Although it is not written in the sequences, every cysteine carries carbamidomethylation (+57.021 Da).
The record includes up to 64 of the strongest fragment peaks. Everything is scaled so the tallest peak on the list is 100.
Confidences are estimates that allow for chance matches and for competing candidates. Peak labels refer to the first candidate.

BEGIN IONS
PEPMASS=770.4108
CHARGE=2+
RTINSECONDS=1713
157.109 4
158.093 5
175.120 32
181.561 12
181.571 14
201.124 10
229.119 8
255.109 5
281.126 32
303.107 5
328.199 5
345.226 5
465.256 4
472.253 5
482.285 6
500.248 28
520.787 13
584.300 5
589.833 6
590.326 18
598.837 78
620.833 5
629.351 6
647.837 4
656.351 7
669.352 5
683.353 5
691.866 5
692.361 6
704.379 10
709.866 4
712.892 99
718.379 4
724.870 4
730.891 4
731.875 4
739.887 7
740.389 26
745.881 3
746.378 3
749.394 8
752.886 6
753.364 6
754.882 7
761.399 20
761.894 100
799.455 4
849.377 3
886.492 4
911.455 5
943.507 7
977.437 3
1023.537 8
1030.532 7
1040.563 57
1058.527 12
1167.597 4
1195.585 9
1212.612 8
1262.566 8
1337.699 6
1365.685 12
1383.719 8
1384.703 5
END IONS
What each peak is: 175.12 y1, 345.23 y2, 482.29 y3, 629.35 y4, 799.46 y5, 886.49 y6, 943.51 y7, 472.25 y7++, 1040.56 y8, 520.79 y8++, 598.84 y9++, 656.35 y10++, 712.89 y11++, 229.12 b2, 500.25 b4, 911.46 b8, 1058.53 b9, 1195.59 b10, 1365.69 b11, 683.35 b11++, 157.11 y1-H2O, 158.09 y1-NH3, 328.20 y2-NH3, 465.26 y3-NH3, 1023.54 y8-NH3, 589.83 y9-H2O++, 590.33 y9-NH3++, 647.84 y10-NH3++, 704.38 y11-NH3++, 201.12 a2, 1030.53 a9, 1167.60 a10, 1337.70 a11, 761.40 precursor-H2O++, 761.89 precursor-NH3++
Sequences that fit:
1) DLDRPGSK[Acetyl]FHK[Acetyl]R 0.90
Modifications: acetylation on K8 and acetylation on K11 | Chemical formula: C67H106N22O20 | Matched intensity: 74% | Bonds covered: 11 of 11 | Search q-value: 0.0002 | Measured neutral mass: 1538.807 Da

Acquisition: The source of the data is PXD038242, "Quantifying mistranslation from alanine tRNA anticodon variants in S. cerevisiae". This one is from Saccharomyces cerevisiae. Conditions of this sample: material: cells; medium: medium lacking leucine and uracil. Enzyme: trypsin. MS/MS on Orbitrap Eclipse, fragmentation by HCD.